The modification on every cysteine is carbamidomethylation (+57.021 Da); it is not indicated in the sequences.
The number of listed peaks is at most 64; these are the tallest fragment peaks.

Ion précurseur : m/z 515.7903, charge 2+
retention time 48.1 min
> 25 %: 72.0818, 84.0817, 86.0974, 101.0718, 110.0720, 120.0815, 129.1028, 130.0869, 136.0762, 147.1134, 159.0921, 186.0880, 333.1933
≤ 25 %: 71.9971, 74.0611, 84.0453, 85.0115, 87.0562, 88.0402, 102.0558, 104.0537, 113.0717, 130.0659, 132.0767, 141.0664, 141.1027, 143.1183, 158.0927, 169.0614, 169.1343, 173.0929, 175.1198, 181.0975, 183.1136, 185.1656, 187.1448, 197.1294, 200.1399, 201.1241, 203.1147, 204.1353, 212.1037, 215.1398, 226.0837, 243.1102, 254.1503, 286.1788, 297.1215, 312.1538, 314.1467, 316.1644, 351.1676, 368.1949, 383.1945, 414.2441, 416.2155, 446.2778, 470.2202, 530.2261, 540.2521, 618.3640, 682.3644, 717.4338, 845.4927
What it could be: {"ANQVTALWK": "firm"}
Chemical formula: C47H75N13O13 | Error: +5.2 ppm | Explained intensity: 63% | Cleavages seen: 6 of 8 | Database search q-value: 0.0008 | Stretches of unproven order: A1-N2, T5-A6
Assigned peaks:
86.10,imm. L/I
129.10,y1-H2O
72.08,imm. V
84.08,imm. K-NH3
147.11,y1
101.07,imm. Q
333.19,y2
130.09,y1-NH3
186.09,b2
159.09,imm. W
618.36,y5
84.05,imm. Q-NH3
169.06,b2-NH3
74.06,imm. T
314.15,b3
446.28,y3
717.43,y6
87.06,imm. N
414.24,y7-H2O 2+
297.12,b3-NH3
183.11,VT-H2O internal
243.11,NQ internal
286.18,TAL internal
158.09,a2
201.12,VT internal
316.16,y2-NH3
173.09,TA internal
845.49,y7

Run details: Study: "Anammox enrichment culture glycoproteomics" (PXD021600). The study's record names Candidatus Kuenenia stuttgartensis and Candidatus Brocadia sapporoensis. Enzymatic digestion was performed using trypsin. Acquisition details: instrument Q Exactive, fragmentation HCD.